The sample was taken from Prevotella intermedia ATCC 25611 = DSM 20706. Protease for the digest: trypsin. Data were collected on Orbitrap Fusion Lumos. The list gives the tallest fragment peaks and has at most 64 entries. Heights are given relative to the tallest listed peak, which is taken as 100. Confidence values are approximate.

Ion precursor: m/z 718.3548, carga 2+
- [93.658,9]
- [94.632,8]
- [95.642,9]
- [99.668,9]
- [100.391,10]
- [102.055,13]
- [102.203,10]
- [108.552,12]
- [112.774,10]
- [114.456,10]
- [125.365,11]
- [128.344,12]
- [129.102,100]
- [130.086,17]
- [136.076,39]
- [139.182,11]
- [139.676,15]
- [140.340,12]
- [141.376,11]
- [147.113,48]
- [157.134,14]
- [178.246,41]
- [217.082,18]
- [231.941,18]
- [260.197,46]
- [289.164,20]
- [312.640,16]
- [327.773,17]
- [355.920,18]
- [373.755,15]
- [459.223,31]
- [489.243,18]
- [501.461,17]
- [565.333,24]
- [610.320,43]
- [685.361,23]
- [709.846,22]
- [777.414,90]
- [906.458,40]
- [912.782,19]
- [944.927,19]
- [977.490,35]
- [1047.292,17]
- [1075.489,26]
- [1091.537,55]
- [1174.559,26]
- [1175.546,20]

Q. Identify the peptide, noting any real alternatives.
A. TDKNAEPDAAYIK (99%)

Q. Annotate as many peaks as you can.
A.
102.06 → Imm-E
129.10 → y(1)-H2O
130.09 → y(1)-NH3
136.08 → Imm-Y
147.11 → y(1)
217.08 → b(2)
260.20 → y(2)
459.22 → b(4)
565.33 → y(5)
610.32 → y(11)^2
709.85 → precursor-NH3^2
777.41 → y(7)
906.46 → y(8)
977.49 → y(9)
1091.54 → y(10)

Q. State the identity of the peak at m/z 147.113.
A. The ion at m/z 147.113 is y(1), corresponding to the last residue (K), charge 1+.

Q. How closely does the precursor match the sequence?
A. The calculated m/z is 718.3568, so the error is -2.8 ppm.

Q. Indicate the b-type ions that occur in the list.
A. b2 and b4.

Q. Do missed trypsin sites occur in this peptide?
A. No cut occurred after K3, so the count is 1.